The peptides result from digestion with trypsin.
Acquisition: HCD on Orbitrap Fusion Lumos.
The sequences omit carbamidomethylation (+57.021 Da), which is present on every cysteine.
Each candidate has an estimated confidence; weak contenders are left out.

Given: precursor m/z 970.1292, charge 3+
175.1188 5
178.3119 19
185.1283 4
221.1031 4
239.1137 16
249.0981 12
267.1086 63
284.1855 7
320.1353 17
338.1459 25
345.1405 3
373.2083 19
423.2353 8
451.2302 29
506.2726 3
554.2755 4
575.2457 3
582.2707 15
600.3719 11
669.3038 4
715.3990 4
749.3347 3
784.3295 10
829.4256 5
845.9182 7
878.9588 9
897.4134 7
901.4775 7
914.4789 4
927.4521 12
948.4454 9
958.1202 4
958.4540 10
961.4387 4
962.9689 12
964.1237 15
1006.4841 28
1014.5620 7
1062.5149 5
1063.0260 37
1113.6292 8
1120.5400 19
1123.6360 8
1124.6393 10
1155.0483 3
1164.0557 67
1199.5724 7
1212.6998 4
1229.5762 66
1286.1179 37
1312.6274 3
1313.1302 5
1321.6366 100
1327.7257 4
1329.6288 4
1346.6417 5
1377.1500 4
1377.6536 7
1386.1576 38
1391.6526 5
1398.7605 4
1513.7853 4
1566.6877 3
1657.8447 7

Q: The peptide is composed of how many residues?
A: 26 amino acid residues.

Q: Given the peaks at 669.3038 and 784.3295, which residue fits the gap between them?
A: The interval measures 115.0257 and matches aspartate (D), residue mass 115.0269.

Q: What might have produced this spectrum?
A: {"HEALMSDLSAYGSSIQALREQAQSCR": "99%"}

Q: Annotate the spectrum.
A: y1 = 175.12, int AL = 185.13, a2 = 239.11, b2-H2O = 249.10, b2 = 267.11, b3-H2O = 320.14, b3 = 338.15, a4 = 423.24, b4 = 451.23, a5 = 554.28, b5 = 582.27, b6 = 669.30, y6 = 749.33, b7 = 784.33, y15^2+ = 845.92, b8 = 897.41, y16^2+ = 927.45, y17^2+ = 962.97, parent-H2O^3+ = 964.12, y18^2+ = 1006.48, y19^2+ = 1063.03, y20^2+ = 1120.54, y21-H2O^2+ = 1155.05, y21^2+ = 1164.06, y22^2+ = 1229.58, y23^2+ = 1286.12, y24-H2O^2+ = 1312.63, y24-NH3^2+ = 1313.13, y24^2+ = 1321.64, y11-NH3 = 1329.63, y25-H2O^2+ = 1377.15, y25-NH3^2+ = 1377.65, y25^2+ = 1386.16

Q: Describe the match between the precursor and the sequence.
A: Error in ppm: +1.9 (calculated m/z 970.1274).